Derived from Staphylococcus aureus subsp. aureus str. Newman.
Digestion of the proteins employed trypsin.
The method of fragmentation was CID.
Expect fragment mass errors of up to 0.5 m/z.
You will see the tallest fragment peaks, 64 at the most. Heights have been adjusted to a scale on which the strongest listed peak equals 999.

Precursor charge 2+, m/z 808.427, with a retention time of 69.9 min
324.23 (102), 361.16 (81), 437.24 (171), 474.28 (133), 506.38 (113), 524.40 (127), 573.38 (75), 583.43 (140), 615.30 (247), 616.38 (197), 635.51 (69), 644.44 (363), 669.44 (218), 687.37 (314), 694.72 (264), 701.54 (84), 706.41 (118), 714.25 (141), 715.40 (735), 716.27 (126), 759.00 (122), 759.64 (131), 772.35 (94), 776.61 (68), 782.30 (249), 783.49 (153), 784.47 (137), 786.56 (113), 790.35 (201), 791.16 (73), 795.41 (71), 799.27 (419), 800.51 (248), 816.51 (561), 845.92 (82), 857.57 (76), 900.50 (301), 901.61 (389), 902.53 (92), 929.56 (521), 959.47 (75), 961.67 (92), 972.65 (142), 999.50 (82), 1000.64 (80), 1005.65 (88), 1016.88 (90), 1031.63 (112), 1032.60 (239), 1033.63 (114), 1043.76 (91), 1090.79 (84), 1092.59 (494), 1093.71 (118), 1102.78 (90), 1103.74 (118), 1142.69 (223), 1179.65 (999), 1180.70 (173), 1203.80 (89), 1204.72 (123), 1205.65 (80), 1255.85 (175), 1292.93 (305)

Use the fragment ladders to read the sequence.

Given a precursor m/z of 808.427 and a charge of 2+, the neutral mass equals 1614.839 Da.

Take water plus a proton (19.018) as the start and read the y series from the C-terminus:
y? 361.16: +342.14 = a gap that may be R + W (this step gives no order)
y? 474.28: +113.12 = L/I
y? 573.38: +99.10 = V
y? 644.44: +71.06 = A
y? 816.51: +172.07 = a gap that may be A + T, or D + G (this step gives no order)
y? 929.56: +113.05 = L/I
y? 1092.59: +163.03 = Y
y? 1179.65: +87.06 = S
y? 1292.93: +113.28 = L/I
What remains between the final y ion and the whole peptide (MH+)? 322.92 = a gap that may be C(+57.02) + Y, or H + W (this step gives no order)

Here is the b series, read from the N-terminus and starting from a proton (1.007):
b? 324.23: +323.22 = a gap that may be C(+57.02) + Y, or H + W (this step gives no order)
b? 437.24: +113.01 = L/I
b? 524.40: +87.16 = S
b? 687.37: +162.97 = Y
b? 857.57: +170.20 = a gap that may be A + V, or G + L/I (this step gives no order)
b? 972.65: +115.08 = D
b? 1142.69: +170.04 = a gap that may be A + V, or G + L/I (this step gives no order)
b? 1255.85: +113.16 = L/I
What is left from the last b ion to MH+ less water: 341.99 = a gap that may be R + W (this step gives no order)

Given the precursor mass, the b ion at 857.57 and the y ion at 816.51 break bonds that are 57.23 apart: G

Sequence with mass gaps: <gap 323.22>LSYLGDAVL<gap 342.14>. L stands for leucine or isoleucine, which have the same mass.

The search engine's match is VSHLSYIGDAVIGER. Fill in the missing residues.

323.22 = VSH (calculated 323.159)
342.14 = GER (calculated 342.165)
The peptide's calculated mass is 1614.837 Da.

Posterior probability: 0.99
Matched peaks: 324.23 is b3, 361.16 is y3, 437.24 is b4, 474.28 is y4, 506.38 is b5-H2O, 524.40 is b5, 573.38 is y5, 644.44 is y6, 669.44 is b6-H2O, 687.37 is b6, 715.40 is y13^2+, 759.00 is y14^2+, 799.27 is parent-H2O^2+, 816.51 is y8, 857.57 is b8, 929.56 is y9, 972.65 is b9, 1092.59 is y10, 1093.71 is y10 isotope, 1142.69 is b11, 1179.65 is y11, 1180.70 is y11 isotope, 1255.85 is b12, 1292.93 is y12